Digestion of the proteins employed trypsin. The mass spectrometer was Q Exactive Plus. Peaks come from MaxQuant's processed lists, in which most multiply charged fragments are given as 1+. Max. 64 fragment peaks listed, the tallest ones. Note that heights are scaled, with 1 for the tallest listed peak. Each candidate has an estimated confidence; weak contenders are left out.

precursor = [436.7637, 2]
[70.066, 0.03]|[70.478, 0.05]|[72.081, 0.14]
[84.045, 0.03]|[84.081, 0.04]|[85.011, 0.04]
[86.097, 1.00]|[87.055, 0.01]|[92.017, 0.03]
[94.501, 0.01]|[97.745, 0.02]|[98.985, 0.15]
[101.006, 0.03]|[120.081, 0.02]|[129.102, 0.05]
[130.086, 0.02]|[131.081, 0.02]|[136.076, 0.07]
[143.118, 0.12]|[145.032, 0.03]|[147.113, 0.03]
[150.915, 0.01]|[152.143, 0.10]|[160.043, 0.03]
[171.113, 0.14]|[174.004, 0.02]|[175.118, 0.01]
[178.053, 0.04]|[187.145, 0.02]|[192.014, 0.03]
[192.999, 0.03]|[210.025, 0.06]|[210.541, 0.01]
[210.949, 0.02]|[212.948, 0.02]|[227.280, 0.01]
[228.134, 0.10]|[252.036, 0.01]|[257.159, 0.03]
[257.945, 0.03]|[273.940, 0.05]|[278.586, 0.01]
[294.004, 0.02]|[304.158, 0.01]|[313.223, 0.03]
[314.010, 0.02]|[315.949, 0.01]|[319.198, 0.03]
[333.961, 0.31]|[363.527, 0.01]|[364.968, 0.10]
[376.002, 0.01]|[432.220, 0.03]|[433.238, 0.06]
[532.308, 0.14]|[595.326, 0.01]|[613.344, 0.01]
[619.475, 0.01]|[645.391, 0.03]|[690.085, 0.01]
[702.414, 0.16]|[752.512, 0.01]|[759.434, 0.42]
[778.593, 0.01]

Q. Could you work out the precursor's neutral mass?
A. 871.513 Da, from (m/z − 1.00728) × 2.

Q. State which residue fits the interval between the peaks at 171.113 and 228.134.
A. The gap amounts to 57.021; the matching residue is glycine (G) at residue mass 57.021.

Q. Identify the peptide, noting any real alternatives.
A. LGGLVNTAK, almost certain, 99%

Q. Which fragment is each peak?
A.
- y1 +K, 147.113
- y3 +TA, 319.198
- y4 +N, 433.238
- y5 +V, 532.308
- y6 +L, 645.391
- y7 +G, 702.414
- y8 +G, 759.434
- b2 +LG, 171.113
- b3 +G, 228.134
- y1-H2O, 129.102
- y1-NH3, 130.086
- a2, 143.118
- imm(V), 72.081
- imm(K-NH3), 84.081
- imm(L/I), 86.097
- imm(N), 87.055

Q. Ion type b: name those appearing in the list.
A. b2 and b3.

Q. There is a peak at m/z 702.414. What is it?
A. The signal at m/z 702.414 corresponds to y7, namely the last 7 residues (GLVNTAK), charge 1+.

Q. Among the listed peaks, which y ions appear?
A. y1, y3, y4, y5, y6, y7 and y8.